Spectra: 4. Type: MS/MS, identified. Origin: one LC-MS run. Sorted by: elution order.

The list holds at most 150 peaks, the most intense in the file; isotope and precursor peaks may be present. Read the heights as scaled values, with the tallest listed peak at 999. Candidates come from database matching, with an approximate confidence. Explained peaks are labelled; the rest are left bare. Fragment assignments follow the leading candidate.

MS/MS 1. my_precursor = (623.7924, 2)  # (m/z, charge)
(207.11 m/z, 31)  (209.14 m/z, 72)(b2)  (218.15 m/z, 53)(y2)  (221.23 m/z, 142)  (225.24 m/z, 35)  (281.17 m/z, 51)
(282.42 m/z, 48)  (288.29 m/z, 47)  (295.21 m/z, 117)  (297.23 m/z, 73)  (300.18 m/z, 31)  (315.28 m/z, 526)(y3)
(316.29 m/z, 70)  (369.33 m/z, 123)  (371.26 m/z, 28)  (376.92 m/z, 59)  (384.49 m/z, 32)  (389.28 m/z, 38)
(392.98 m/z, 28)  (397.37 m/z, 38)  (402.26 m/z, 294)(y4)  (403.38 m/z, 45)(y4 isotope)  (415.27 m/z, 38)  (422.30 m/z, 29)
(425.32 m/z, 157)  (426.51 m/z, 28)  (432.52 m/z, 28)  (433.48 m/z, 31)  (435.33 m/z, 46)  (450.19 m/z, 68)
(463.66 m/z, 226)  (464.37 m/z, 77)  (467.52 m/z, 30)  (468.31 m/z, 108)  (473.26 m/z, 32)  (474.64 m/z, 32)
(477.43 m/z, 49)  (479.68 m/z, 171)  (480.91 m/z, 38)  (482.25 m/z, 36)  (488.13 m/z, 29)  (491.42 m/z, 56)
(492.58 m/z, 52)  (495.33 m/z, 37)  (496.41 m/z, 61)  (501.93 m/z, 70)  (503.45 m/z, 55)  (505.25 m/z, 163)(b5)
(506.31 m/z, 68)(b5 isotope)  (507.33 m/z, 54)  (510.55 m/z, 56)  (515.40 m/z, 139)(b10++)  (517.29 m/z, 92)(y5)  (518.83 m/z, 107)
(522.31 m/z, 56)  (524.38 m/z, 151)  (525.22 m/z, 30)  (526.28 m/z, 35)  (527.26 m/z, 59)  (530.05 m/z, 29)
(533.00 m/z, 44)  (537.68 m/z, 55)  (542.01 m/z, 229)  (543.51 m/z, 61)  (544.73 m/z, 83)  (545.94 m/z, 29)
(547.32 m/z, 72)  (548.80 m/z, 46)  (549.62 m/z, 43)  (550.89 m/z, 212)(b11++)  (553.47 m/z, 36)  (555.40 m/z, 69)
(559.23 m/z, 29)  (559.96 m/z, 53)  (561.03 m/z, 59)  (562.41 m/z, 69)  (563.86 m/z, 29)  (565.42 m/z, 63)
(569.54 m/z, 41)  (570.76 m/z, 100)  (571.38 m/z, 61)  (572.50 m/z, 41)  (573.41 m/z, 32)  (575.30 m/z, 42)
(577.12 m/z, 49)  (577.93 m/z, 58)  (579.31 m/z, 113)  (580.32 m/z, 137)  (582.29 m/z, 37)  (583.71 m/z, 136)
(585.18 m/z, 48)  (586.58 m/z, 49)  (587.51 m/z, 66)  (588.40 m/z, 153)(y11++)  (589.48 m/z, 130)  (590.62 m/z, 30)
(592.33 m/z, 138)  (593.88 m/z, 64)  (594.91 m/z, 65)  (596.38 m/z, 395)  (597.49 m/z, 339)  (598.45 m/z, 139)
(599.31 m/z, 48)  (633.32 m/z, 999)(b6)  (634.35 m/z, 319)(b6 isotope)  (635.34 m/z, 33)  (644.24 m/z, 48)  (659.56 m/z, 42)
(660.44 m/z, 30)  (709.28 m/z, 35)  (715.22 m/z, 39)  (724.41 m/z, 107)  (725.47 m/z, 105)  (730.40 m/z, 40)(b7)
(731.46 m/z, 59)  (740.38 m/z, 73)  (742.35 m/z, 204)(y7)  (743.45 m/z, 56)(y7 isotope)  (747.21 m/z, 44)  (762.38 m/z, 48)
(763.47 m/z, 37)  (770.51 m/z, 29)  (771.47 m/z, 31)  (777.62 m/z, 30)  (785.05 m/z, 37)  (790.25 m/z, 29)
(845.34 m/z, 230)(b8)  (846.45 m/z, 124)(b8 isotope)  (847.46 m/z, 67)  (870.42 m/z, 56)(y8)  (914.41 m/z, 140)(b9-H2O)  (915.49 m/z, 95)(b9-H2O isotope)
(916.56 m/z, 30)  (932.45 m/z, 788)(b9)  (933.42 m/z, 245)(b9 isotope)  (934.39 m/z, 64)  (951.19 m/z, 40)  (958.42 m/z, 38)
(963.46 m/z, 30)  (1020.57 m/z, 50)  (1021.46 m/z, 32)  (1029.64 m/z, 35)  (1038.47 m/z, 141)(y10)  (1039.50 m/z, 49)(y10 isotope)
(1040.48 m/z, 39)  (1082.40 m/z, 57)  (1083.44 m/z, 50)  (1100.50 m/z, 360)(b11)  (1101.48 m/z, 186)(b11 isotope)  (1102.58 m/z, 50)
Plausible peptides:
1. AHPAQQPDSPAQ - confident
Elemental formula: C52H79N17O19 | Error: -2.9 ppm | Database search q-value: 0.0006 | Neutral mass: 1245.570 Da

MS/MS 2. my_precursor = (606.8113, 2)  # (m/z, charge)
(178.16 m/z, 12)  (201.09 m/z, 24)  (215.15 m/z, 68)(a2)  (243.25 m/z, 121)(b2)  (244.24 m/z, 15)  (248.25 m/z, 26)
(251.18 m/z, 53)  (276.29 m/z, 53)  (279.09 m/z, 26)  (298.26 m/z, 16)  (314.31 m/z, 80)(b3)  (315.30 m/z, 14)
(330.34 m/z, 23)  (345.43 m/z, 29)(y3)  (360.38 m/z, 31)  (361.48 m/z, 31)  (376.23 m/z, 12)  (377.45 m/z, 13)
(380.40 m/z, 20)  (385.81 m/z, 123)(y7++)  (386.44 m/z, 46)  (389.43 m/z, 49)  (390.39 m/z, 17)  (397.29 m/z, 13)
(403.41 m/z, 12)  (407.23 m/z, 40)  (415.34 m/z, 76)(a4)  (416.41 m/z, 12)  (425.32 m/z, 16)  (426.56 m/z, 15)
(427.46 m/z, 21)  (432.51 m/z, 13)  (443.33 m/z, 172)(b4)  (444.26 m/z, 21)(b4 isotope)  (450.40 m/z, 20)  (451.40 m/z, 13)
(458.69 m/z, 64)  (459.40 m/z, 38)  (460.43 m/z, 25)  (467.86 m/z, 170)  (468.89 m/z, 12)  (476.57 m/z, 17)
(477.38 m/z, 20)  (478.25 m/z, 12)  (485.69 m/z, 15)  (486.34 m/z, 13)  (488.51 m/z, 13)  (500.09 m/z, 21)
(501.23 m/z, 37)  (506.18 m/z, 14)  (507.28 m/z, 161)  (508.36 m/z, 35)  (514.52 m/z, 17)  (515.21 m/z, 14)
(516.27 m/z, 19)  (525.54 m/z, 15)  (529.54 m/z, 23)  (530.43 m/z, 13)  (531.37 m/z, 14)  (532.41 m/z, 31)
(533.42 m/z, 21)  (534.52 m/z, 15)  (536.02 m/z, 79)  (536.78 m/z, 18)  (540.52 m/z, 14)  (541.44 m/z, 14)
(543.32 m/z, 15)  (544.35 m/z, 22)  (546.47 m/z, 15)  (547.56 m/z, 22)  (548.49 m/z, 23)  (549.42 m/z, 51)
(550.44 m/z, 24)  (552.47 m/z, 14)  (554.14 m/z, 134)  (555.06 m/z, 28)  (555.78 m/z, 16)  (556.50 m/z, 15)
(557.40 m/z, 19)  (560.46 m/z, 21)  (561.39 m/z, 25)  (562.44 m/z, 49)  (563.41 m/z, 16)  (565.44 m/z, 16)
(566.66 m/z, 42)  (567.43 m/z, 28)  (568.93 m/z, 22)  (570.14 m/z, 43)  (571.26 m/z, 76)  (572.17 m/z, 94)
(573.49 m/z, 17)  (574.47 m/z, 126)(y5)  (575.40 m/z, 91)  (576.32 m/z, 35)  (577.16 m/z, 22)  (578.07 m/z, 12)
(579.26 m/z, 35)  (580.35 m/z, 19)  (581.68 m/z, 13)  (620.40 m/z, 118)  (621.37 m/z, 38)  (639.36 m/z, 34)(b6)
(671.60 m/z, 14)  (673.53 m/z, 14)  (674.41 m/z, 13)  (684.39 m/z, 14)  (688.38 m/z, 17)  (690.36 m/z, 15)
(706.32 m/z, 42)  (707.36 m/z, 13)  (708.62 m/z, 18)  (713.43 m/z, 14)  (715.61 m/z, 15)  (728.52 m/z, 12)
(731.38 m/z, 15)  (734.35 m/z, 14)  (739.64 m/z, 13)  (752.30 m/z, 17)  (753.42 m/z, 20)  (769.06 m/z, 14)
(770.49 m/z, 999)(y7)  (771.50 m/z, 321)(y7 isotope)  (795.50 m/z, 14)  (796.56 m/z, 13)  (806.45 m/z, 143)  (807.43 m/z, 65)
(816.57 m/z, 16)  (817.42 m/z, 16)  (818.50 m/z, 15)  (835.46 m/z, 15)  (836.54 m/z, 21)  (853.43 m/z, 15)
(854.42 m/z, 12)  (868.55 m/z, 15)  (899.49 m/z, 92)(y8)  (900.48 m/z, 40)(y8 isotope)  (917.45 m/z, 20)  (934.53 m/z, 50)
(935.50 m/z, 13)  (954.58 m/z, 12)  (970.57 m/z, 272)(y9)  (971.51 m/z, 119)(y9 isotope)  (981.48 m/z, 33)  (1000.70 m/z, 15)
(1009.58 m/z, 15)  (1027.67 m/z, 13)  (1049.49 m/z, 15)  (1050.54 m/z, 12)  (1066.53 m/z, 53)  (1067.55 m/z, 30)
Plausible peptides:
1. LEAEPVNDGLR - confident
Elemental formula: C51H85N15O19 | Error: -5.4 ppm | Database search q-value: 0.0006 | Neutral mass: 1211.608 Da

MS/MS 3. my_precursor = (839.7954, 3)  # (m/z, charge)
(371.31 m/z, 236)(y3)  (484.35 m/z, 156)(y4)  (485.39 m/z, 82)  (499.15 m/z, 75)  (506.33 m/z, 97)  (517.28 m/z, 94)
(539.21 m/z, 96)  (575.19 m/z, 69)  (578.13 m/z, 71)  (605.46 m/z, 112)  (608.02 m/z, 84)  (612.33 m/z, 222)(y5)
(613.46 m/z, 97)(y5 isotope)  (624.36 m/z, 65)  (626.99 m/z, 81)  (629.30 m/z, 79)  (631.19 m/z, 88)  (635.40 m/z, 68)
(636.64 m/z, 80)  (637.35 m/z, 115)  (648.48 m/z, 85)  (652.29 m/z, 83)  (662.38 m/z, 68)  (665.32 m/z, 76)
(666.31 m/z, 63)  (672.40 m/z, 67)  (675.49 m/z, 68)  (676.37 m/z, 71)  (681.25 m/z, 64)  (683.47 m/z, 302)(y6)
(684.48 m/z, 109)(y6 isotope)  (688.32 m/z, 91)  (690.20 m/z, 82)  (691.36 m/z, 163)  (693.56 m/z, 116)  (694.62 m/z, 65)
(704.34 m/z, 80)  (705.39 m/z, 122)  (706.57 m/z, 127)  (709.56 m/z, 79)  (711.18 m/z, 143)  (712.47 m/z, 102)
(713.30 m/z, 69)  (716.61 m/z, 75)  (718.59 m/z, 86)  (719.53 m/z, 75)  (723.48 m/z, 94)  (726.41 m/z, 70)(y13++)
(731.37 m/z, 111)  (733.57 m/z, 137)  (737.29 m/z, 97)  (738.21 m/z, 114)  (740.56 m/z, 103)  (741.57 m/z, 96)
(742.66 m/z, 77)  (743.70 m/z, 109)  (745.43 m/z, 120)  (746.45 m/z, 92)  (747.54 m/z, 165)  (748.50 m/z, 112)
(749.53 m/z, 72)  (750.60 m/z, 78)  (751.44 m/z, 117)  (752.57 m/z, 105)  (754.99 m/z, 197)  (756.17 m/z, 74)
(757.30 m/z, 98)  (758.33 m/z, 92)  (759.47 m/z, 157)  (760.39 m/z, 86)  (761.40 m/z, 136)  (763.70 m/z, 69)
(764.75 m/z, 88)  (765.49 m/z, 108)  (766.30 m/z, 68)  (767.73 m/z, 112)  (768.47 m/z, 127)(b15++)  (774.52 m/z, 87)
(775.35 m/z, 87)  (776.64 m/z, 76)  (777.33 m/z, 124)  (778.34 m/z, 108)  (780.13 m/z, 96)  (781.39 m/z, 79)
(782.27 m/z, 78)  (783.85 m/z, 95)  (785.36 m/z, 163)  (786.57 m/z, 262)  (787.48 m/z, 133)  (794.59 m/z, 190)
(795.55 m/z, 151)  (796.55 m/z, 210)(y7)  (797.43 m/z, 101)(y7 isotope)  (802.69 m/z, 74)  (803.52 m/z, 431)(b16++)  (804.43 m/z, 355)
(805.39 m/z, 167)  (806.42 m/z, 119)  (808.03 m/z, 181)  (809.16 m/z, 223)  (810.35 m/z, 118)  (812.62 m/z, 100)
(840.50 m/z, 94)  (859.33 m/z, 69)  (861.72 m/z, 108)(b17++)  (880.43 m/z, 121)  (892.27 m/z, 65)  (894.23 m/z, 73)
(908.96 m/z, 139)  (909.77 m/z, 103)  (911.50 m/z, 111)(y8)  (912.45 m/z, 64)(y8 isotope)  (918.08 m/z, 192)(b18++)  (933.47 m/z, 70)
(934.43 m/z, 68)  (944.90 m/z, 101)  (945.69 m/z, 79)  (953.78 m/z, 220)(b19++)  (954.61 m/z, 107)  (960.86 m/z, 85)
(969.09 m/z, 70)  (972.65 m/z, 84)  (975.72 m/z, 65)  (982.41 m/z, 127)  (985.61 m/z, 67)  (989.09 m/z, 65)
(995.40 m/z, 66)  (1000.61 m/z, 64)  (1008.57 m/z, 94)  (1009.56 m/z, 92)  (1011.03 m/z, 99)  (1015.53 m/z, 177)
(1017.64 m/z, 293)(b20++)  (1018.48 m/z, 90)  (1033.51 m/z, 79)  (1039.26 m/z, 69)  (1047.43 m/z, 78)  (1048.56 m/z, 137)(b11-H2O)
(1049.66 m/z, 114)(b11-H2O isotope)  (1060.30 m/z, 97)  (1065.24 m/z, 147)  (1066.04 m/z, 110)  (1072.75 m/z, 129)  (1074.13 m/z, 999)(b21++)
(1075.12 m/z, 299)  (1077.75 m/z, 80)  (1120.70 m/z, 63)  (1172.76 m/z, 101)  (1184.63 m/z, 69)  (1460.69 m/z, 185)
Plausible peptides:
1. FGGSVATHPLVVEQLADLAQIPVR - probable
Elemental formula: C114H185N31O33 | Error: -4.3 ppm | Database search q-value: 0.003 | Neutral mass: 2516.364 Da

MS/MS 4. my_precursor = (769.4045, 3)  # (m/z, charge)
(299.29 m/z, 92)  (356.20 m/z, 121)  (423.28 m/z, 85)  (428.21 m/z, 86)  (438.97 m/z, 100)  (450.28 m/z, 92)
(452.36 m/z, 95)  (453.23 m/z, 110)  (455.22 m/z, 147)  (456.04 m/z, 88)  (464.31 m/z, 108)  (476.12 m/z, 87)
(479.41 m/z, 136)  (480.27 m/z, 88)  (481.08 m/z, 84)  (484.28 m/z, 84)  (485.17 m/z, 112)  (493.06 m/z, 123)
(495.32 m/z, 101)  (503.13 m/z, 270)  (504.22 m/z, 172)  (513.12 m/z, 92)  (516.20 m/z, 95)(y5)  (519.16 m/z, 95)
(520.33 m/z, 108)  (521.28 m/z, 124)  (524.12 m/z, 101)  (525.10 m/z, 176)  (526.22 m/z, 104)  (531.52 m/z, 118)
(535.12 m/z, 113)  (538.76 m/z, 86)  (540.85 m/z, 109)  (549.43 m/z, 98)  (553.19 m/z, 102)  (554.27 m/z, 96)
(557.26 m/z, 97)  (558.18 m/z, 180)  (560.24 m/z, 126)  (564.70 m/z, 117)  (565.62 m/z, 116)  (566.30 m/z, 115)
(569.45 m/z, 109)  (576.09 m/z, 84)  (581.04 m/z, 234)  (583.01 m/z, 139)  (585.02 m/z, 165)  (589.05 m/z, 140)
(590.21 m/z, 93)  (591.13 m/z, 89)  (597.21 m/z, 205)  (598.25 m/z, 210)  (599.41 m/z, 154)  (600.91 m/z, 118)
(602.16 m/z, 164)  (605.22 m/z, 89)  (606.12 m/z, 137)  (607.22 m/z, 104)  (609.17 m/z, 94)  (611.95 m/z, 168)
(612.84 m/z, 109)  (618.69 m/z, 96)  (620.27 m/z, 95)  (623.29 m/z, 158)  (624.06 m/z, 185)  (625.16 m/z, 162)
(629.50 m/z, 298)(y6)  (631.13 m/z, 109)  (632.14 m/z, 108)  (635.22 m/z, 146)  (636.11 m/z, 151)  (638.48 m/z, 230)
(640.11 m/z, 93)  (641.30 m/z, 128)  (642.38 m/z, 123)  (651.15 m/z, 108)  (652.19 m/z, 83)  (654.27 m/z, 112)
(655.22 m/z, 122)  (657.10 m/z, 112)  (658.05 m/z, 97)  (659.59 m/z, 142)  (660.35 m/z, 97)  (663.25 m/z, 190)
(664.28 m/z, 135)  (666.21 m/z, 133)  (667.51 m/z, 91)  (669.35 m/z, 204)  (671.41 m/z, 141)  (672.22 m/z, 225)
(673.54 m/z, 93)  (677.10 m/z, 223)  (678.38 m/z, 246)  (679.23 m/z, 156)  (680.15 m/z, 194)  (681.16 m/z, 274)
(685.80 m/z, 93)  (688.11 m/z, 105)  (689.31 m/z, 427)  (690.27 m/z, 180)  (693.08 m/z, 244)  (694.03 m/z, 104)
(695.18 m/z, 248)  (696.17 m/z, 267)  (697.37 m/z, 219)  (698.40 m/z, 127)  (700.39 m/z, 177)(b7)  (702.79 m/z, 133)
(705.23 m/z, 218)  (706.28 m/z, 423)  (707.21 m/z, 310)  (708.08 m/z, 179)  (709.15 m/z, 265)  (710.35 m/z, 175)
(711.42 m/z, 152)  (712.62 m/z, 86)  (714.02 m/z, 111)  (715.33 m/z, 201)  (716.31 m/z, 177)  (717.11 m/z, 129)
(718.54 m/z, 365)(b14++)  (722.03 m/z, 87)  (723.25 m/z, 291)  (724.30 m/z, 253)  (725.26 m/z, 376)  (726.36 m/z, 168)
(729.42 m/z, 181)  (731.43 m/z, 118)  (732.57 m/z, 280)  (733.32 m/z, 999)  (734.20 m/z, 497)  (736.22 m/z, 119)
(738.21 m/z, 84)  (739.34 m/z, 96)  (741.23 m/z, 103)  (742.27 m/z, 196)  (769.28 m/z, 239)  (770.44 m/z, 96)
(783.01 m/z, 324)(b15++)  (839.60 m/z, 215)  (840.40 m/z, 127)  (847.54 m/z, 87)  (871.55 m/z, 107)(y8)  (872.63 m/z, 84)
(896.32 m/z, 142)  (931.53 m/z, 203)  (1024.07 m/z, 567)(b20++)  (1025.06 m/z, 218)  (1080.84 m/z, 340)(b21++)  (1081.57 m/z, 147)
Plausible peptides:
1. DPSGPFVFPAYSAVELIAQGIK - probable
Elemental formula: C109H164N24O31 | Error: -3.4 ppm | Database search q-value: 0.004 | Neutral mass: 2305.192 Da

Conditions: The sample was obtained from Pseudomonas putida KT2440. The study identifies proteins interacting with the PHA granule phasin PhaF in Pseudomonas putida KT2440 by His6-PhaF pull-down compared with no-bait controls on Ni-Sepharose. Separately, the PHA granule-associated proteome was determined using granules isolated by glycerol or sucrose gradient methods from cells grown under nitrogen-limited, PHA-accumulating conditions. Sample conditions: strain: KT2440; material: PHA granules; medium: M63 nitrogen-limited minimal medium with 15 mM sodium octanoate; time: 24 hours; extract: sucrose gradient granule isolation. The proteins underwent trypsin digestion. Acquisition: CID on LTQ Orbitrap Velos. The fragment scans are low resolution (about ±0.5 m/z).